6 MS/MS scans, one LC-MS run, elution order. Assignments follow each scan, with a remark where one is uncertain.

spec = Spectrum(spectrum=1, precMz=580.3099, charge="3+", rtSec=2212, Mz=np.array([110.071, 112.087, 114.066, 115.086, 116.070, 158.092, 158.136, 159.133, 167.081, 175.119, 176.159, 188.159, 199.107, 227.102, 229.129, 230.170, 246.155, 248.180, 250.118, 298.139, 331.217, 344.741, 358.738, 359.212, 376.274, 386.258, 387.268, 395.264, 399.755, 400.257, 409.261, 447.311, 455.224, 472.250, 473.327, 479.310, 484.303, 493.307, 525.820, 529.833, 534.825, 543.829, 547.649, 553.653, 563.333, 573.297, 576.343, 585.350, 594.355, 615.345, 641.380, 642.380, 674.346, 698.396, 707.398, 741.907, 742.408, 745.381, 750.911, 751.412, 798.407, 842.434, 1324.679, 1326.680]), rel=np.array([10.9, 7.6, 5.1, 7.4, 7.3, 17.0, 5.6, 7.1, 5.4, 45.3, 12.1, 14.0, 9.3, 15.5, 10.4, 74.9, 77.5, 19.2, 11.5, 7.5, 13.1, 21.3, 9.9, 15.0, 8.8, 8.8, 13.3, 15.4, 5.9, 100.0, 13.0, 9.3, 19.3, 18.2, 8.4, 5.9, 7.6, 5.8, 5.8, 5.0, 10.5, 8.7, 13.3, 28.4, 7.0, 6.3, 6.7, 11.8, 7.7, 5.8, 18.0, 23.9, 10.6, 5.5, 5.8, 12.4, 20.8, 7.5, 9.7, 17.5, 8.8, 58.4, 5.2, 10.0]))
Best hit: [TMT6plex]-EK[TMT6plex]T[Phospho]PATTPEAR
Estimated probability: 0.99
Matched peaks: imm R-NH3 112.09; y1-NH3 158.09; y1 175.12; TP internal 199.11; PE internal 227.10; y2-NH3 229.13; whole tag 230.17; y2 246.16; PEA internal 298.14; a1 331.22; b2++ 358.74; b1 359.21; b3-H3PO4++ 400.26; y4-NH3 455.22; y4 472.25; b5-H3PO4++ 484.30; b6-H3PO4++ 534.83; p-H3PO4+++ 547.65; y5 573.30; b7-H3PO4++ 585.35; y6 674.35; b9-H3PO4++ 698.40; y7 745.38; y8 842.43

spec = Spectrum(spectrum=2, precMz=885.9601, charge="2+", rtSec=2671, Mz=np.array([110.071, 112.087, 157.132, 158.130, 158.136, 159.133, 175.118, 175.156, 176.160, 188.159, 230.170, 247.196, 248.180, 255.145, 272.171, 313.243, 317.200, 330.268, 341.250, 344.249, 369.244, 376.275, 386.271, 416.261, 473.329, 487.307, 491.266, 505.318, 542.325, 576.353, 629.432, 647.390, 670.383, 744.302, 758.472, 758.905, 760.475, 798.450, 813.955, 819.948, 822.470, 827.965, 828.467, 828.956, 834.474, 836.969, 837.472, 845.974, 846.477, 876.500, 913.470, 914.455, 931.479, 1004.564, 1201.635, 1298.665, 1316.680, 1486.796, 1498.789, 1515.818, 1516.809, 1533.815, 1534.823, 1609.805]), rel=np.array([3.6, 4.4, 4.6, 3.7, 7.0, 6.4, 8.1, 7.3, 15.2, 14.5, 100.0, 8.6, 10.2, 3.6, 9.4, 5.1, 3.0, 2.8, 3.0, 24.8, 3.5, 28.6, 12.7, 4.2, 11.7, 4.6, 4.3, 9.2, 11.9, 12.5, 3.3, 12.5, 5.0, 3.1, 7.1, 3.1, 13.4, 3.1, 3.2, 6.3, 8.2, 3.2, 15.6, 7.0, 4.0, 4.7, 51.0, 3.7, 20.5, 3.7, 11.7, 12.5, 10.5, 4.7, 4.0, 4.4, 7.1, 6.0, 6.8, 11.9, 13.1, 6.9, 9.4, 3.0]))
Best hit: [TMT6plex]-RSS[Phospho]QAGDIAAEK[TMT6plex]
Estimated probability: 0.65
Other possibilities: [TMT6plex]-RS[Phospho]SQAGDIAAEK[TMT6plex] - 0.30
The peaks do not settle the modification site.
Matched peaks, taking the likeliest candidate: imm R-NH3 112.09; whole tag 230.17; y1 376.28; b1 386.27; y2-H2O 487.31; y2 505.32; b3-H3PO4 542.33; y3 576.35; y4 647.39; b4-H3PO4 670.38; y5 760.48; p-H3PO4++ 836.97; b7-H3PO4 913.47

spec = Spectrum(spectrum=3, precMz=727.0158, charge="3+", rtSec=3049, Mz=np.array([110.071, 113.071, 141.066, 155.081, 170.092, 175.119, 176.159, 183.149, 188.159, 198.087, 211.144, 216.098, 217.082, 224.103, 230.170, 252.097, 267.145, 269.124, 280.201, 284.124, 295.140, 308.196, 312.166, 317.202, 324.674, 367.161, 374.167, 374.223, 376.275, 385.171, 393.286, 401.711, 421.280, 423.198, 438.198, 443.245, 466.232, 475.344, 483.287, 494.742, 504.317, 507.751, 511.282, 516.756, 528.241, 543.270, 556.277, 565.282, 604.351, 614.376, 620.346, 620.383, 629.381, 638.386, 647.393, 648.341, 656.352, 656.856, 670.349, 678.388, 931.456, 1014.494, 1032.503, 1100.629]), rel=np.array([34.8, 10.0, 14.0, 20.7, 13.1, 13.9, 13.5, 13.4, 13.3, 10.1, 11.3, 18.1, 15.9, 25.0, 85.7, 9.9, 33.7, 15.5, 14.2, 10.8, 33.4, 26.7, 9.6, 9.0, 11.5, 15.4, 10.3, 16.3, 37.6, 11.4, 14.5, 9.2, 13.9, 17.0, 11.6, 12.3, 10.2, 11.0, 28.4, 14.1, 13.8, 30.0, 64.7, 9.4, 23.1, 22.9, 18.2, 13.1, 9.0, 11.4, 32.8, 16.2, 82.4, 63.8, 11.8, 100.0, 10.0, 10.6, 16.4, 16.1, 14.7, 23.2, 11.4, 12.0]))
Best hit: [TMT6plex]-SGHHPGETPPLIT[Phospho]PGSAQS
Estimated probability: 0.80
Other possibilities: [TMT6plex]-SGHHPGETPPLITPGS[Phospho]AQS - 0.15; [TMT6plex]-SGHHPGETPPLITPGSAQS[Phospho] - 0.05
The peaks do not settle the modification site.
Matched peaks, taking the likeliest candidate: imm H 110.07; y2-H2O 216.10; y2-NH3 217.08; whole tag 230.17; PGE internal 284.12; PPL internal 308.20; b1 317.20; b4++ 324.67; y4-H2O 374.17; b2 374.22; PGET internal 385.17; b6++ 401.71; PPLI internal 421.28; b7++ 466.23; a3 483.29; b8-H2O++ 507.75; b3 511.28; b8++ 516.76; y6-H2O 528.24; b9-H2O++ 556.28; b9++ 565.28; a4 620.35; b4 648.34; b11++ 670.35; b7 931.46; b8-H2O 1014.49; b8 1032.50

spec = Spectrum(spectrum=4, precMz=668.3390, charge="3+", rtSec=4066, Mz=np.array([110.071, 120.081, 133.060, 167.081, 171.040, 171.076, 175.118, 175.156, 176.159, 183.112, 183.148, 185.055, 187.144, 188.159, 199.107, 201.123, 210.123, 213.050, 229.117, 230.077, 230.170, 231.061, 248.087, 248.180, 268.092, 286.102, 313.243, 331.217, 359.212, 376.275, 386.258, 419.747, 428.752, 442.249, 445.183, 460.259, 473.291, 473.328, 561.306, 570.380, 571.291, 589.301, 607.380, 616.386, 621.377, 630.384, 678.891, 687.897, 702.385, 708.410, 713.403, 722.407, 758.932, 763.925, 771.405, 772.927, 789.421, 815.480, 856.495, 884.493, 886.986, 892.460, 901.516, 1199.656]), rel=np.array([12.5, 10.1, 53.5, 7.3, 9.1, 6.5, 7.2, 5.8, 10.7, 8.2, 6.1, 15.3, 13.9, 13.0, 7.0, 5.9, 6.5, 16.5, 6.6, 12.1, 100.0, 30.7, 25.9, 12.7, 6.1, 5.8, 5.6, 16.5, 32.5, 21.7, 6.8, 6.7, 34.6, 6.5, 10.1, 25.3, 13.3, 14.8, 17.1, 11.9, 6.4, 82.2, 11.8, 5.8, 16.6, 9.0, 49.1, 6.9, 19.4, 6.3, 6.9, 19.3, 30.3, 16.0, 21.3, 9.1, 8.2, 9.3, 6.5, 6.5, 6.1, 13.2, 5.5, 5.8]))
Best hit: [TMT6plex]-ETEISLK[TMT6plex]DS[Phospho]TLDN
Estimated probability: 0.55
Other possibilities: [TMT6plex]-ETEISLK[TMT6plex]DST[Phospho]LDN - 0.25; [TMT6plex]-ETEIS[Phospho]LK[TMT6plex]DSTLDN - 0.20
The peaks do not settle the modification site.
Matched peaks, taking the likeliest candidate: y1 133.06; IS-H2O internal 183.11; IS internal 201.12; LD internal 229.12; y2-H2O 230.08; whole tag 230.17; y2-NH3 231.06; y2 248.09; a1 331.22; b1 359.21; b2-H2O 442.25; b2 460.26; K[TMT6plex]D internal 473.29; a3 561.31; b3-H2O 571.29; b3 589.30; b7-H2O++ 621.38; b7++ 630.38; b8-H2O++ 678.89; b8++ 687.90; b4 702.39; b9-H3PO4++ 722.41; b10-H3PO4++ 772.93; b5 789.42; b6-H2O 884.49; b12-H3PO4++ 886.99

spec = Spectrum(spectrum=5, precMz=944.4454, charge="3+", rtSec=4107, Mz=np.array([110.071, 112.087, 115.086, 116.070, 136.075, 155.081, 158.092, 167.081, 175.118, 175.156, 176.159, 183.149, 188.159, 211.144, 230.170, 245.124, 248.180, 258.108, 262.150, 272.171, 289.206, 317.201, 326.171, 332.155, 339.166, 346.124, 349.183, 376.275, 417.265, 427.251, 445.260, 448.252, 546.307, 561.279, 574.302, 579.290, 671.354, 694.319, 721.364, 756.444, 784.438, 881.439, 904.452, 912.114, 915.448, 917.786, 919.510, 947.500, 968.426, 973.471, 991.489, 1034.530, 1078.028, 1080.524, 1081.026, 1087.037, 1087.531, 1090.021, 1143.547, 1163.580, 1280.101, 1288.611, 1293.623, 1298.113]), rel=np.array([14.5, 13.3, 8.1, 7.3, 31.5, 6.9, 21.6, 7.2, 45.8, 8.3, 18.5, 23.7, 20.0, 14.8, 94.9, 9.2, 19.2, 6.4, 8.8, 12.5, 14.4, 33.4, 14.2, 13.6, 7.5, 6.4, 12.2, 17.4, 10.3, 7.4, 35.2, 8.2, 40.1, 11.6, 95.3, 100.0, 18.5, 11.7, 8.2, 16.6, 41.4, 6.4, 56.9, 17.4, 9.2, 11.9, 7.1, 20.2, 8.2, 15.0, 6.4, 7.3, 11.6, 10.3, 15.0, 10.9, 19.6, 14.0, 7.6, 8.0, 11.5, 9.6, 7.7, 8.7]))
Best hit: [TMT6plex]-SQEPIYSEEASGPRS[Phospho]PLDMVSSR
Estimated probability: 0.70
Other possibilities: [TMT6plex]-SQEPIYSEEAS[Phospho]GPRSPLDMVSSR - 0.25
The peaks do not settle the modification site.
Matched peaks, taking the likeliest candidate: imm R-NH3 112.09; imm Y 136.08; GP internal 155.08; y1-NH3 158.09; y1 175.12; PI-CO internal 183.15; PI internal 211.14; whole tag 230.17; y2-NH3 245.12; QE internal 258.11; y2 262.15; a1 289.21; b1 317.20; PLD internal 326.17; y3-NH3 332.16; SEE internal 346.12; y3 349.18; a2 417.27; b2-H2O 427.25; b2 445.26; y4 448.25; a3 546.31; y5-H2O 561.28; b3 574.30; y5 579.29; b4 671.35; y6 694.32; y14-H3PO4++ 721.36; a5 756.44; b5 784.44; y8 904.45; b15-H3PO4++ 915.45; a6 919.51; b6 947.50; y9-H3PO4 973.47; b7 1034.53; b18-H3PO4++ 1078.03; y20-H3PO4++ 1080.52; y20-H3PO4++ M+1 1081.03; b19-H3PO4++ 1143.55; b8 1163.58; b22-H3PO4++ 1280.10

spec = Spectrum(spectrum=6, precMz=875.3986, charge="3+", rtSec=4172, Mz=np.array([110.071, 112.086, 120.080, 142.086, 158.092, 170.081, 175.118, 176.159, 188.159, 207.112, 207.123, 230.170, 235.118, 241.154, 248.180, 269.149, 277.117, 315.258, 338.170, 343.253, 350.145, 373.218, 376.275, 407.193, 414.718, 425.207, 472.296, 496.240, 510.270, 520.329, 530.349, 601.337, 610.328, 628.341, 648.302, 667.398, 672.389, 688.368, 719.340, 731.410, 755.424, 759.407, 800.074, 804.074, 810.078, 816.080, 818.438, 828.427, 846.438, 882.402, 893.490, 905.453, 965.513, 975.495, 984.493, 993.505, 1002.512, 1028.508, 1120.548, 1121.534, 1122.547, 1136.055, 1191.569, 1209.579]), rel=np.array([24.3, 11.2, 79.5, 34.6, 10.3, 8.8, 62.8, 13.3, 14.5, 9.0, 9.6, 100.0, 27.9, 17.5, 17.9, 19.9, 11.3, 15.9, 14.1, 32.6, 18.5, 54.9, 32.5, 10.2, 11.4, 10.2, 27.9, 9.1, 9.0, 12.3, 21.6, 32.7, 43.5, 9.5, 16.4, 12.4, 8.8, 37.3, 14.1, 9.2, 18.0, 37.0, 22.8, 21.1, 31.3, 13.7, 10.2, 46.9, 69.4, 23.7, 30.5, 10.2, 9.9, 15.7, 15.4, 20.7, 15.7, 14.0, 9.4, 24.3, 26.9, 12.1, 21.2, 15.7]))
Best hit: [TMT6plex]-LEESASFESLS[Phospho]PSSRPAS[Phospho]PTR
Estimated probability: 0.45
Other possibilities: [TMT6plex]-LEESASFESLSPSS[Phospho]RPAS[Phospho]PTR - 0.25; [TMT6plex]-LEESASFESLSPS[Phospho]SRPAS[Phospho]PTR - 0.20
The peaks do not settle the modification site.
Matched peaks, taking the likeliest candidate: imm R-NH3 112.09; imm F 120.08; y1-NH3 158.09; y1 175.12; whole tag 230.17; FE internal 277.12; a1 315.26; b1 343.25; y3 373.22; b2 472.30; b3 601.34; y6-H3PO4 610.33; b4 688.37; a5 731.41; b5 759.41; a6 818.44; b6-H2O 828.43; b6 846.44; a7 965.51; b7-H2O 975.50; b7 993.51; b8 1122.55; b9-H2O 1191.57; b9 1209.58

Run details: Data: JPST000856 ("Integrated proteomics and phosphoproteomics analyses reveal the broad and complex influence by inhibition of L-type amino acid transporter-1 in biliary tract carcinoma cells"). In terms of species, the sample is from Homo sapiens. Recorded for this sample: strain: KKU-213; material: biliary tract cancer cells; extract: IMAC phosphopeptide enrichment. Digested with trypsin. Data were collected on Q Exactive.